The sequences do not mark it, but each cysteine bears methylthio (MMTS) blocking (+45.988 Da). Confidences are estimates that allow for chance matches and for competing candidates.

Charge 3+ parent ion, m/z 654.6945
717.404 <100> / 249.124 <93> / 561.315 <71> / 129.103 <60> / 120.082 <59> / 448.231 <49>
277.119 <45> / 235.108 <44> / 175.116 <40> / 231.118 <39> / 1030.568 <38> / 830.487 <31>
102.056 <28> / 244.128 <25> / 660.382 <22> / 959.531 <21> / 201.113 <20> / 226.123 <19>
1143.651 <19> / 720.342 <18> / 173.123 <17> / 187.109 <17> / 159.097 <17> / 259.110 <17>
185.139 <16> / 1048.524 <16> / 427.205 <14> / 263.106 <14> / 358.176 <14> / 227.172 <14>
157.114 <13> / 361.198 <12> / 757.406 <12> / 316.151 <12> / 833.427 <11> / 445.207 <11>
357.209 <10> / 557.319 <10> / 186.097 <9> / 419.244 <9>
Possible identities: {"EFVSLDKLAELGVLSWR": "99%"}
Modifications: none
Elemental formula: C91H144N22O26
Precursor error: -0.3 ppm
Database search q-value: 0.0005
Protein match: Acireductone dioxygenase (KY290_037585, A0ABQ7TWB9)
Residues: 35-51
Neutral mass: 1961.062 Da
Residues the ladder does not order: E1-F2, V3-K7
Peak annotations: 102.056 [a1] | 120.082 [immonium F] | 175.116 [y1] | 187.109 [int(VS)] | 244.128 [int(DK)] | 249.124 [a2] | 259.110 [b2-H2O] | 277.119 [b2] | 316.151 [int(SLD)] | 358.176 [b3-H2O] | 361.198 [y2] | 445.207 [b4-H2O] | 448.231 [y3] | 561.315 [y4] | 660.382 [y5] | 717.404 [y6] | 830.487 [y7] | 959.531 [y8] | 1030.568 [y9] | 1143.651 [y10]

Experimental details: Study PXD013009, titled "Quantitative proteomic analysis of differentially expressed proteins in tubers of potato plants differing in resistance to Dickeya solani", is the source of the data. The sample analysed here came from Solanum tuberosum. The sample: material: tuber tissue. Proteins were digested with trypsin. Acquisition instrument: Q Exactive.